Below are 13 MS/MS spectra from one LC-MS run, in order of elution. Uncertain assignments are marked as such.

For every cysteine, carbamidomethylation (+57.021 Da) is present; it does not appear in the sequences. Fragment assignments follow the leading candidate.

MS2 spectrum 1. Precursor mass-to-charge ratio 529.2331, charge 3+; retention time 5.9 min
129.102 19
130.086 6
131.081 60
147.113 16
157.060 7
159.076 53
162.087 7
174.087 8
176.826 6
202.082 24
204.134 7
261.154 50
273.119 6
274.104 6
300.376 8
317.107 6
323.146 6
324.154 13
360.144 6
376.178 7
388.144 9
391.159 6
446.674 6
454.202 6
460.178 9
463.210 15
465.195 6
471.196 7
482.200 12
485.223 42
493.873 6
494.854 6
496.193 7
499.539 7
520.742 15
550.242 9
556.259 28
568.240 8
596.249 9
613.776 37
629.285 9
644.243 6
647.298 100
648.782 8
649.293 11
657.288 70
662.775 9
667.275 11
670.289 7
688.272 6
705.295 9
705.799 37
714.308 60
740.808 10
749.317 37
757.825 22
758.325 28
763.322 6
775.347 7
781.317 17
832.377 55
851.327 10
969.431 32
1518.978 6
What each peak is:
mz,ion
147.11,y1
204.13,y2
261.15,y3
131.08,y3^2
376.18,y4
463.21,y5
550.24,y6
647.30,y7
324.15,y7^2
775.35,y8
832.38,y9
969.43,y10
485.22,y10^2
520.74,y11^2
556.26,y12^2
613.78,y13^2
657.29,y14^2
714.31,y15^2
757.83,y16^2
159.08,b2
273.12,b3
129.10,y1-H2O
130.09,y1-NH3
629.29,y7-H2O
758.33,y8-NH3
648.78,y14-NH3^2
705.30,y15-H2O^2
705.80,y15-NH3^2
749.32,y16-NH3^2
174.09,internal-SN-CO
202.08,internal-SN
274.10,internal-SDA
317.11,internal-NSD
323.15,internal-HGQ
388.14,internal-NSDA
Candidate sequences: {"ASNSDAAHGQPSSDGGK": "very strong"}
Mods: none; Monoisotopic mass: 1584.6764 Da; Matched intensity: 80%; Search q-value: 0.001; Precursor neutral mass: 1584.677 Da; Specificity: one end was not made by the enzyme; Order not shown by the fragments: none

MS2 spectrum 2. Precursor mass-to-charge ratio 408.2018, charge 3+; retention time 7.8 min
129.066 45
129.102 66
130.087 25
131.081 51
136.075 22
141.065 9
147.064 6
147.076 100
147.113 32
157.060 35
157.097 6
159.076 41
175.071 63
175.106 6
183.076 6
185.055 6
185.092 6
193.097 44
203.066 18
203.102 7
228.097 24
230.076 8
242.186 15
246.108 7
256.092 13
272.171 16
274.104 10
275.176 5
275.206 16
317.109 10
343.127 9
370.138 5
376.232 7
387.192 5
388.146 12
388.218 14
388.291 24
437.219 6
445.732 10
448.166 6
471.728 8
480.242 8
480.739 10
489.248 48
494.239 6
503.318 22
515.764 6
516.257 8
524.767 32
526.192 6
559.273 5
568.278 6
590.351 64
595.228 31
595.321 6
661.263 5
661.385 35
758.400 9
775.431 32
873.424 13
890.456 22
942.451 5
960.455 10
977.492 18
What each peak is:
mz,ion
147.11,y1
275.21,y2
388.29,y3
503.32,y4
590.35,y5
661.39,y6
775.43,y7
388.22,y7^2
890.46,y8
445.73,y8^2
977.49,y9
489.25,y9^2
524.77,y10^2
568.28,y11^2
175.07,b2
246.11,b3
448.17,b5
129.10,y1-H2O
130.09,y1-NH3
758.40,y7-NH3
873.42,y8-NH3
437.22,y8-NH3^2
960.46,y9-NH3
480.24,y9-H2O^2
480.74,y9-NH3^2
515.76,y10-H2O^2
516.26,y10-NH3^2
559.27,y11-H2O^2
157.06,b2-H2O
228.10,b3-H2O
147.08,a2
131.08,internal-SA-CO
141.07,internal-SA-H2O
159.08,internal-SA
185.06,internal-SD-H2O
203.07,internal-SD
230.08,internal-DN
242.19,internal-LK
256.09,internal-ASD-H2O
274.10,internal-ASD
317.11,internal-SDN
388.15,internal-ASDN
Candidate sequences: {"SSASDNASDLKK": "very strong"}
Mods: none; Monoisotopic mass: 1221.5837 Da; Matched intensity: 79%; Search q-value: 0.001; Precursor neutral mass: 1221.584 Da; Specificity: one end was not made by the enzyme; Order not shown by the fragments: none

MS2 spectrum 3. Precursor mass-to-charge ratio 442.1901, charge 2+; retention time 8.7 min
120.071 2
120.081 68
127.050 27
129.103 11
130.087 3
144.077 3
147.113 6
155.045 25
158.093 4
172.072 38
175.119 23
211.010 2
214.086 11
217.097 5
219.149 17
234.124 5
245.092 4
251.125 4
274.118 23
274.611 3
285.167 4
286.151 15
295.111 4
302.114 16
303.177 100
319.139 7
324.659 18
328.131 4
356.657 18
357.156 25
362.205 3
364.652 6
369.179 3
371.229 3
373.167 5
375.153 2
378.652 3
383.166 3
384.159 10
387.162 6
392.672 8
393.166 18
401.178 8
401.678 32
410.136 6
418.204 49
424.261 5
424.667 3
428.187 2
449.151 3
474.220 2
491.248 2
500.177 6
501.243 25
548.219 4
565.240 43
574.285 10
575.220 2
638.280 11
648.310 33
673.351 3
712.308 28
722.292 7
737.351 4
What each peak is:
mz,ion
175.12,y1
303.18,y2
418.20,y3
565.24,y4
712.31,y5
356.66,y5^2
172.07,b2
319.14,b3
158.09,y1-NH3
285.17,y2-H2O
286.15,y2-NH3
401.18,y3-NH3
501.24,y4-CH4SO
274.12,y4-H2O^2
274.61,y4-NH3^2
648.31,y5-CH4SO
324.66,y5-CH4SO^2
155.05,b2-NH3
302.11,b3-NH3
449.15,b4-NH3
144.08,a2
295.11,internal-FM[+15.9949]
410.14,internal-FM[+15.9949]D
120.08,immonium F
Candidate sequences: {"GNFM[+15.9949]DQR": "very strong"}
Mods: oxidation on M4; Monoisotopic mass: 882.3654 Da; Matched intensity: 66%; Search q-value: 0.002; Precursor neutral mass: 882.366 Da; Specificity: one end was not made by the enzyme; Order not shown by the fragments: G1-N2

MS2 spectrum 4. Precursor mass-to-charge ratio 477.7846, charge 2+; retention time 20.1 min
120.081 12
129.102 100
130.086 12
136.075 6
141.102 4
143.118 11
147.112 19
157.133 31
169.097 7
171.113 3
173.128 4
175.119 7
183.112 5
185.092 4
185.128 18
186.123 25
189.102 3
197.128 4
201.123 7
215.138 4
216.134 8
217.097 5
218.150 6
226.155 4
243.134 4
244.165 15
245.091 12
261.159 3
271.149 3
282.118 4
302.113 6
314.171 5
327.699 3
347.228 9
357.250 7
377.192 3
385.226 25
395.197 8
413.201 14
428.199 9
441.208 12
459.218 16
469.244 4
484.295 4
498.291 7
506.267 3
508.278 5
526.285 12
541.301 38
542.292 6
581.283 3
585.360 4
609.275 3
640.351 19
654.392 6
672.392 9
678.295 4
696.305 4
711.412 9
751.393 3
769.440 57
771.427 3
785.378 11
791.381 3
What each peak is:
mz,ion
147.11,y1
244.17,y2
357.25,y3
585.36,y5
672.39,y6
769.44,y7
385.23,y7^2
186.12,b2
129.10,y1-H2O
130.09,y1-NH3
226.16,y2-H2O
169.10,b2-NH3
413.20,internal-PSLD
526.29,internal-PSLDL
Candidate sequences: {"GKPSLDLPK": "very strong"}
Mods: none; Monoisotopic mass: 953.5546 Da; Matched intensity: 45%; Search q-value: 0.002; Precursor neutral mass: 953.555 Da; Specificity: one end was not made by the enzyme; Order not shown by the fragments: G1-K2, L5-D6

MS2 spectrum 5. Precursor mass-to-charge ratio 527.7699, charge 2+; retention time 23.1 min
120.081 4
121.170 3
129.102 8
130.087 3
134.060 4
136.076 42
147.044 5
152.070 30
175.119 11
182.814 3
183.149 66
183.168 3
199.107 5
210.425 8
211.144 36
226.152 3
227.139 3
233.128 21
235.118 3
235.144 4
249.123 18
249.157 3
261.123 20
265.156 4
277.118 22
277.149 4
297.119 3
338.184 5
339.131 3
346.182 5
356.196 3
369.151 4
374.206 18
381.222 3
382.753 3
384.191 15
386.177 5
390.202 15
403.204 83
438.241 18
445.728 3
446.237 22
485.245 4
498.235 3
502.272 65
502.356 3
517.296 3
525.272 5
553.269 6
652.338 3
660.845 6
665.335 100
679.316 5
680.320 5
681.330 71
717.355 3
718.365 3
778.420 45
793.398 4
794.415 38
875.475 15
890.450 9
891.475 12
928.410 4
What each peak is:
mz,ion
175.12,y1
346.18,y3
403.20,y4
502.27,y5
665.34,y6
778.42,y7
891.48,y8
446.24,y8^2
277.12,b2
390.20,b3
553.27,b4
652.34,b5
386.18,y4-NH3
485.25,y5-NH3
249.12,a2
525.27,a4
227.14,internal-P[+15.9949]I
136.08,immonium Y
Candidate sequences: {"YP[+15.9949]IYVGGNR": "moderate"}
Precursor neutral mass: 1053.525 Da

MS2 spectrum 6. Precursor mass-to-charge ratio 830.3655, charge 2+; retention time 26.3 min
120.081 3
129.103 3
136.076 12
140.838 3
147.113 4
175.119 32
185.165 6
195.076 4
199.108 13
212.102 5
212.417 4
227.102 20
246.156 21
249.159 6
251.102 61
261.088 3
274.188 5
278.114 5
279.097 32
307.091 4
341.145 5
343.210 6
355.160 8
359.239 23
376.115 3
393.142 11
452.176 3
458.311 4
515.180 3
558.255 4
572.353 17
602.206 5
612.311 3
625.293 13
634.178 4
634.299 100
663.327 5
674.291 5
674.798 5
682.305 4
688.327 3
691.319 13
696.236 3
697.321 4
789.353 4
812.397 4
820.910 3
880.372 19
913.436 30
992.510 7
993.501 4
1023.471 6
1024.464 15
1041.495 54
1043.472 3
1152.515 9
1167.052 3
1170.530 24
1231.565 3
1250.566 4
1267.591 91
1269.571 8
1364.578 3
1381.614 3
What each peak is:
mz,ion
175.12,y1
246.16,y2
359.24,y3
458.31,y4
572.35,y5
913.44,y8
1041.50,y9
1170.53,y10
1267.59,y11
634.30,y11^2
691.32,y12^2
279.10,b2
393.14,b3
1024.46,y9-NH3
1250.57,y11-NH3
625.29,y11-H2O^2
261.09,b2-H2O
376.12,b3-NH3
602.21,b5-NH3
251.10,a2
199.11,internal-PE-CO
212.10,internal-NP
227.10,internal-PE
278.11,internal-YN
341.15,internal-NPE
355.16,internal-PEQ
452.18,internal-PEQN[-17.0265]
136.08,immonium Y
Candidate sequences: {"DYNPEQN[-17.0265]EDNVLAR": "moderate"}
Precursor neutral mass: 1658.716 Da

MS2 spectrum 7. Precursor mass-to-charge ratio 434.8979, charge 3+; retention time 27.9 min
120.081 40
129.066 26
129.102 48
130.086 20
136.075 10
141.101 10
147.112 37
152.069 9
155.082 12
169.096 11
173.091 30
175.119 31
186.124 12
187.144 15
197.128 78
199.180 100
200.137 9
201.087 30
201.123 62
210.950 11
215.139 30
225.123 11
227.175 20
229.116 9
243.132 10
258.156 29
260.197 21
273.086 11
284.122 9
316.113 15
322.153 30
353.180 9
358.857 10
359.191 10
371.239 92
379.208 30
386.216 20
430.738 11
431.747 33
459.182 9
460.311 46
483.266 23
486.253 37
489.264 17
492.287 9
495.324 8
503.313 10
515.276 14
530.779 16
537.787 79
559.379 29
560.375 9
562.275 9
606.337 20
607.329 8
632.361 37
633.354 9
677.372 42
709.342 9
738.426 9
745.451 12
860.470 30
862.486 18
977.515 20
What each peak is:
mz,ion
147.11,y1
503.31,y4
632.36,y5
745.45,y6
860.47,y7
430.74,y7^2
530.78,y9^2
243.13,b2
129.10,y1-H2O
130.09,y1-NH3
486.25,y8-H2O^2
225.12,b2-H2O
215.14,a2
Candidate sequences: {"ELAEDIES[+27.9949]LKK": "strong"}
Mods: formylation on S8; Monoisotopic mass: 1301.6715 Da; Matched intensity: 20%; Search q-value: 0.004; Precursor neutral mass: 1301.672 Da; Order not shown by the fragments: E1-L2, A3-E4, S8-K10

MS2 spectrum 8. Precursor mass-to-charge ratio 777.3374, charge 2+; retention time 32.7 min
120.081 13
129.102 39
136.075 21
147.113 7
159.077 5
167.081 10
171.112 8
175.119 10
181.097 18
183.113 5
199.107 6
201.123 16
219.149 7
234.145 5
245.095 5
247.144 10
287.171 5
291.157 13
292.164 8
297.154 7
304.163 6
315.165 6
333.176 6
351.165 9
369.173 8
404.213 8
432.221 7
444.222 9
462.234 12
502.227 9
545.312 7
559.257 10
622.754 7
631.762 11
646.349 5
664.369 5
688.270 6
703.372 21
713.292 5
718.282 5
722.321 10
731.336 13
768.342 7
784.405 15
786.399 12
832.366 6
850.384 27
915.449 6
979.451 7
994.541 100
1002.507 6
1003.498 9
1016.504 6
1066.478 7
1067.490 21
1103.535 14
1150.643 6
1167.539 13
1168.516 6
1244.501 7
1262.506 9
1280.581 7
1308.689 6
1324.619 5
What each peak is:
mz,ion
175.12,y1
1067.49,y10
1262.51,y12-NH3
631.76,y12-NH3^2
120.08,immonium F
Candidate sequences: {"SWPDFADSSEAANR as its M+1 isotope": "weak"}
Precursor neutral mass: 1552.660 Da (M+1 peak)

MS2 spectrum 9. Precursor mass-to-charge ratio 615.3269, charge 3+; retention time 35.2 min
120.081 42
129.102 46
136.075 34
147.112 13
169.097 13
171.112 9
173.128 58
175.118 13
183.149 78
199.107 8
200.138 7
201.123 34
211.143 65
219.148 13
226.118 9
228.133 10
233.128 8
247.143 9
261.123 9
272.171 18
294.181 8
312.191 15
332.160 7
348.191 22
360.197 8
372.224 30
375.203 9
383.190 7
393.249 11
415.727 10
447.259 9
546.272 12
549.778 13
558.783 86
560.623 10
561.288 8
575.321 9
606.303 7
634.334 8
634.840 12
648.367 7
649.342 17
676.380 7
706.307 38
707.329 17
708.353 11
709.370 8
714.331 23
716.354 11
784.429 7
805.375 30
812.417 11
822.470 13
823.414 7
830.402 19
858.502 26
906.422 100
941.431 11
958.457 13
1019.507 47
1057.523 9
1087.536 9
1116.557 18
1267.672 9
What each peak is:
mz,ion
147.11,y1
372.22,y3
716.35,y6
830.40,y7
958.46,y8
1057.52,y9
1267.67,y11
634.33,y11^2
201.12,b2
348.19,b3
447.26,b4
129.10,y1-H2O
941.43,y8-NH3
173.13,a2
120.08,immonium F
634.84,y11^2 13C
Candidate sequences: {"SLFVQ[+0.9840]PLVQNTNEPQK as its M+1 isotope": "weak", "SLFVQPLVQNTNEPQK as its M+2 isotope": "very weak"}
The extra dalton could be deamidation or an isotope peak.
Precursor neutral mass: 1842.959 Da (M+1 peak)

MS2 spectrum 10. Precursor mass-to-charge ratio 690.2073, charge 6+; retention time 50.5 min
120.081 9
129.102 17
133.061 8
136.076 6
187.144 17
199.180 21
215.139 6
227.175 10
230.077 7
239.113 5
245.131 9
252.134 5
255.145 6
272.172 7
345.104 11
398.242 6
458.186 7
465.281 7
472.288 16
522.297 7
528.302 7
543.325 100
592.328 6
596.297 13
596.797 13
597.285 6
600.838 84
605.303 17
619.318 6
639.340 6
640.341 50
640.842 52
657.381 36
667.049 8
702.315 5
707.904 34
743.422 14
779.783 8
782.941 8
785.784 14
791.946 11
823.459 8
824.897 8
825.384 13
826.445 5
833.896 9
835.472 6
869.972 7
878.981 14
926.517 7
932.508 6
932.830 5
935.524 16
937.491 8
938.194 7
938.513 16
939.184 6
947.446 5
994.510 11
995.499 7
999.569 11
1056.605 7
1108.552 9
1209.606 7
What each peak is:
mz,ion
272.17,y2
472.29,y4
543.33,y10^2
600.84,y11^2
657.38,y12^2
707.90,y13^2
743.42,y14^2
791.95,y15^2
528.30,y15^3
835.47,y16^2
878.98,y17^2
935.52,y18^2
999.57,y19^2
785.78,y22^3
227.18,b2
465.28,b4
937.49,b8
994.51,b9
1108.55,b10
1209.61,b11
605.30,b11^2
833.90,b15^2
255.15,y2-NH3
592.33,y11-NH3^2
782.94,y15-H2O^2
869.97,y17-H2O^2
926.52,y18-H2O^2
596.30,b11-H2O^2
596.80,b11-NH3^2
824.90,b15-H2O^2
825.38,b15-NH3^2
947.45,b17-NH3^2
199.18,a2
187.14,internal-IT-CO
215.14,internal-IT
230.08,internal-DN
239.11,internal-TH
245.13,internal-IM
345.10,internal-DND
458.19,internal-LDND
120.08,immonium F
Candidate sequences: {"IITHPNFNGNTLDNDIMLIKLSSPATLN[+0.9840]SRVATVSLPR as its M+2 isotope": "strong"}
Mods: deamidation on N28; Monoisotopic mass: 4133.1943 Da; Matched intensity: 71%; Precursor neutral mass: 4135.200 Da (M+2 peak); Order not shown by the fragments: T3-H4, P5-N8, L12-D15, M17-I19, S29-V34, S35-L36, P37-R38

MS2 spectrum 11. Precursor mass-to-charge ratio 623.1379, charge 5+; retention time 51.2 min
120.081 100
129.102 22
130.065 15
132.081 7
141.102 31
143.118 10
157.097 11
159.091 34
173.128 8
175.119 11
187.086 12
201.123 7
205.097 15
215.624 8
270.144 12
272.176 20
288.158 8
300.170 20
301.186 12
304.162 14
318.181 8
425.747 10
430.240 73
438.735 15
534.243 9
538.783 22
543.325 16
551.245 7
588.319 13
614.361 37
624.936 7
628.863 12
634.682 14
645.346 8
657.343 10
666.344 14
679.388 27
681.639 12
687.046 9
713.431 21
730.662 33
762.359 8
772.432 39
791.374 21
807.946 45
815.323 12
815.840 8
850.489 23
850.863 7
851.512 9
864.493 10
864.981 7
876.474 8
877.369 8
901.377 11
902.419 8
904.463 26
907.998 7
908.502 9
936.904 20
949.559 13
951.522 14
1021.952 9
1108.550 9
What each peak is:
mz,ion
534.24,y4
201.12,b2
129.10,y1-H2O
904.46,y16-NH3^2
173.13,a2
Candidate sequences: {"ISTQ[+0.9840]TGIGTGIAIAGVAM[+15.9949]YSIIKAKIEEEK as its M+2 isotope": "very weak", "ISTQTGIGTGIAIAGVAM[+15.9949]YSIIKAKIEEEK as its M+3 isotope": "very weak"}
The extra dalton could be deamidation or an isotope peak.
Precursor neutral mass: 3110.653 Da (M+2 peak)

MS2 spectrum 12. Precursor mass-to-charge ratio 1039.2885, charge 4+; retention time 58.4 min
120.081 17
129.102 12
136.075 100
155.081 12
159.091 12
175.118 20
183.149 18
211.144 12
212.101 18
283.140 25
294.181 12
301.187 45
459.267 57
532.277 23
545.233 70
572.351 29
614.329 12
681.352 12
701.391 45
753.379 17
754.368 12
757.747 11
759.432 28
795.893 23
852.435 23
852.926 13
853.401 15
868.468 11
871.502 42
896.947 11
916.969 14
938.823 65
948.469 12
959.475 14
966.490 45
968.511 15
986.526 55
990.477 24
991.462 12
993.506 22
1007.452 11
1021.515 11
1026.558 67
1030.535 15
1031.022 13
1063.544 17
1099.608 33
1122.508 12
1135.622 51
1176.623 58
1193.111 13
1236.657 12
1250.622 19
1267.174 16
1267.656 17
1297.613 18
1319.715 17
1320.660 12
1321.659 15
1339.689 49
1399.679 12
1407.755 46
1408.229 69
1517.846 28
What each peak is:
mz,ion
1517.85,y13
759.43,y13^2
916.97,y16^2
1030.54,y18^2
1135.62,y20^2
1193.11,y21^2
868.47,y23^3
1407.76,y26^2
938.82,y26^3
681.35,b8
966.49,b11
1063.54,b12
1176.62,b13
1339.69,b14
129.10,y1-H2O
948.47,b11-H2O
1321.66,b14-H2O
212.10,internal-GGP
283.14,internal-PGGA
545.23,internal-PGGAFD
120.08,immonium F
136.08,immonium Y
Candidate sequences: {"IGGGPLGEGLDPLYPGGAFDPLNLAEDPEAFSELKVKELK as its M+1 isotope": "weak"}
Precursor neutral mass: 4153.125 Da (M+1 peak)

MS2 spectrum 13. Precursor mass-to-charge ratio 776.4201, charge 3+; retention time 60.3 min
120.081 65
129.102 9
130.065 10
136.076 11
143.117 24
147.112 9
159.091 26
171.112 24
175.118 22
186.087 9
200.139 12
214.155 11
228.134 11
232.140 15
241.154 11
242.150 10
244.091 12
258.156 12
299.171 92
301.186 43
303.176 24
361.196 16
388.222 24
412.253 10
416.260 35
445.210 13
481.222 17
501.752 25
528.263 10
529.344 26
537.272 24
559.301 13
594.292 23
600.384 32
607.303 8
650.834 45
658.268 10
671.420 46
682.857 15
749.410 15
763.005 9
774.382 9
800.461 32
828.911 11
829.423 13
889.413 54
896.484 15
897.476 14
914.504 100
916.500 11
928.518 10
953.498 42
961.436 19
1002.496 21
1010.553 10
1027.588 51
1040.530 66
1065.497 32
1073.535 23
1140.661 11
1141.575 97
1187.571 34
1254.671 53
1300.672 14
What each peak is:
mz,ion
175.12,y1
232.14,y2
303.18,y3
416.26,y4
529.34,y5
600.38,y6
671.42,y7
800.46,y8
914.50,y9
1027.59,y10
1140.66,y11
258.16,b2
559.30,b5
774.38,b8
889.41,b9
445.21,b9^2
1002.50,b10
501.75,b10^2
1073.54,b11
537.27,b11^2
1187.57,b12
594.29,b12^2
1300.67,b13
650.83,b13^2
828.91,b16^2
896.48,y9-H2O
897.48,y9-NH3
1010.55,y10-NH3
528.26,b11-H2O^2
186.09,internal-AN
200.14,internal-NL-CO
228.13,internal-NL
242.15,internal-LAG
244.09,internal-NE
299.17,internal-LAN
412.25,internal-LANL
120.08,immonium F
Candidate sequences: {"RTPGFSGADLANLLNEAAILAGR": "very strong"}
Mods: none; Monoisotopic mass: 2326.2393 Da; Matched intensity: 61%; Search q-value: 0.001; Precursor neutral mass: 2326.238 Da; Specificity: one end was not made by the enzyme; Order not shown by the fragments: R1-T2, P3-F5, S6-A8

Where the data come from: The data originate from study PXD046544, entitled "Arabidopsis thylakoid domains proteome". Organism(s): Arabidopsis thaliana. Sample conditions: strain: Col-0; genotype: wild type; material: thylakoid stroma lamellae fraction. Peptides were generated by digestion with trypsin. Acquisition details: instrument Q Exactive, fragmentation HCD.